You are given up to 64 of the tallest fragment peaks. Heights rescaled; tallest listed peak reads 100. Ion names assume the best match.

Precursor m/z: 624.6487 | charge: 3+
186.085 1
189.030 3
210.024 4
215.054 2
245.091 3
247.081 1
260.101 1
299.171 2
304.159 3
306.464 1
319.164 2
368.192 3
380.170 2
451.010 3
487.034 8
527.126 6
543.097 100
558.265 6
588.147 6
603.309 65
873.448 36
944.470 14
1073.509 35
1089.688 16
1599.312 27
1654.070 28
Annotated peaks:
ion	m/z
y2	304.16
y5	603.31
y8	873.45
y9	944.47
y10	1073.51
b2	186.09
b3	299.17
b5	558.27
Interpretation: NALC[+57.0215]VIQEAGNVGLEER, 99%
Modified residues: carbamidomethylation on C4
Calculated mass: 1870.9207 Da
Explained intensity: 43%
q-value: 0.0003
Precursor neutral mass: 1870.924 Da

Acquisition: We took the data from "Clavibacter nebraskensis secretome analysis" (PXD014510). Sample species: Clavibacter nebraskensis NCPPB 2581. enzyme=trypsin. Spectrometer: Q Exactive.